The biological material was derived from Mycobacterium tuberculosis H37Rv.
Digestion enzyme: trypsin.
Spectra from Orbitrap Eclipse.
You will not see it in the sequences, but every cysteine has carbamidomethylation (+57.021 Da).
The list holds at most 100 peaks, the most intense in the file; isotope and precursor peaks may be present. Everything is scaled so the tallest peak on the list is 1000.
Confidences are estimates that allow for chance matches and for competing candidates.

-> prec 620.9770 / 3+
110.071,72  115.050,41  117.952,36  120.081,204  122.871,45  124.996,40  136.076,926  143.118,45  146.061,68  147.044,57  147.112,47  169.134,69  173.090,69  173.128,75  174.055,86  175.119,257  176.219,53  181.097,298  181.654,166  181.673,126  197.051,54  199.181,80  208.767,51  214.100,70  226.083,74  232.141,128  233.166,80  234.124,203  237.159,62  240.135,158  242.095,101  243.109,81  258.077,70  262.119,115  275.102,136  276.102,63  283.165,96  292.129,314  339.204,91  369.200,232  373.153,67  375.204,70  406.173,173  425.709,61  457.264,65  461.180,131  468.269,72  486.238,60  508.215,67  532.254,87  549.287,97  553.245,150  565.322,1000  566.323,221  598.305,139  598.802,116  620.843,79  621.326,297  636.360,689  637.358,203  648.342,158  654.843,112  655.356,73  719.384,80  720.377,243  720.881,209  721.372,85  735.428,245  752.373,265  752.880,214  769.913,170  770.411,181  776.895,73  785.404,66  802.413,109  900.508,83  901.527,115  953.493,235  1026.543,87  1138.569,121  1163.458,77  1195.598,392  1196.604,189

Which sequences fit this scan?
YQNFIGGQW[Dioxidation]VAPVHGR
Probability: 0.90
Alternatives: none

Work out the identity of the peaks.
* 110.071 = Imm-H
* 115.050 = internal GG
* 120.081 = Imm-F
* 136.076 = Imm-Y
* 175.119 = y1
* 232.141 = y2
* 234.124 = internal NF-CO
* 243.109 = internal QN
* 262.119 = internal NF
* 275.102 = b2-NH3
* 283.165 = y5++
* 292.129 = b2
* 369.200 = y3
* 375.204 = internal NFI
* 406.173 = b3
* 461.180 = internal GGQW[Dioxidation]
* 468.269 = y4
* 486.238 = internal W[Dioxidation]VAP
* 553.245 = b4
* 565.322 = y5
* 566.323 = y5 isotope
* 598.305 = y11++
* 598.802 = y11++ isotope
* 636.360 = y6
* 637.358 = y6 isotope
* 654.843 = y12++
* 735.428 = y7
* 776.895 = y14-NH3++
* 785.404 = y14++
* 953.493 = y8
* 1138.569 = y10
* 1195.598 = y11
* 1196.604 = y11 isotope

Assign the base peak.
m/z 565.322 is assigned as y5, that is, the last 5 residues (PVHGR), charge 1+.